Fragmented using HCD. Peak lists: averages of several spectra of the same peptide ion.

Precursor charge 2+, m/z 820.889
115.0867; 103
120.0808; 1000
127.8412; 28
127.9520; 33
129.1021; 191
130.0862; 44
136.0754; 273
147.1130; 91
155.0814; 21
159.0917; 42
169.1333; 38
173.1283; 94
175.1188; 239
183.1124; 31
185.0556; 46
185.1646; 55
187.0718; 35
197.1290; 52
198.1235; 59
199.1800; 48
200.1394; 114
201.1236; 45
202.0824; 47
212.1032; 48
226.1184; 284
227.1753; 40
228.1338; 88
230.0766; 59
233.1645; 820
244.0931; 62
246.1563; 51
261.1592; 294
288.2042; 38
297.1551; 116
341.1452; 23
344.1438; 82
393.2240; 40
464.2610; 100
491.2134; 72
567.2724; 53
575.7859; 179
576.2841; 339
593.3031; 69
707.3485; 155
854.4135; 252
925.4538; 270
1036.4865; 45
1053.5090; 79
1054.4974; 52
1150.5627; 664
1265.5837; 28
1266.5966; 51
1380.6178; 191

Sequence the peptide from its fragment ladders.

Precursor at m/z 820.889 and 2+, hence neutral mass 1639.763 Da.

y series (read from the C-terminus; start 19.018, water plus a proton):
y1 175.1188: +156.1010 = R
y2 246.1563: +71.0375 = A
y3 393.2240: +147.0677 = F
y4 464.2610: +71.0370 = A
y5 593.3031: +129.0421 = E
y6 707.3485: +114.0454 = N
y7 854.4135: +147.0650 = F
y8 925.4538: +71.0403 = A
y9 1053.5090: +128.0552 = Q
y10 1150.5627: +97.0537 = P
y11 1265.5837: +115.0210 = D
y12 1380.6178: +115.0341 = perhaps D
How far from the last y ion to MH+? 260.15 = a gap (could be F + L/I, in either order)

Series: b; read from: N-terminus; start: a proton (1.007):
b2 261.1592: +260.1519 = a gap (could be F + L/I, in either order)
b4 491.2134: +230.0542 = perhaps D + D

These singly charged ions give only part of the sequence: <260.1519><115.0341>DPQAFNEAFAR.

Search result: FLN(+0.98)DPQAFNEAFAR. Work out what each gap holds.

- FL: calculated 260.152, observed 260.1519
- N(+0.98): calculated 115.027, observed 115.0341
Whole peptide: calculated 1639.763 Da, measured 1639.763.

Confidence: secure
What each peak is: 120.0808 imm. F; 233.1645 a2; 1150.5627 y10; 261.1592 b2; 226.1184 internal-PQ; 925.4538 y8; 854.4135 y7; 175.1188 y1; 1380.6178 y12; 575.7859 y10²⁺; 707.3485 y6; 297.1551 internal-PQA; 464.2610 y4; 344.1438 internal-LN(+0.98)D; 1053.5090 y9; 491.2134 b4; 593.3031 y5; 244.0931 internal-NE; 198.1235 internal-PQ-CO; 567.2724 y10-NH3²⁺; 1054.4974 y9 iso1; 246.1563 y2; 1036.4865 y9-NH3; 393.2240 y3; 1265.5837 y11; 341.1452 internal-DPQ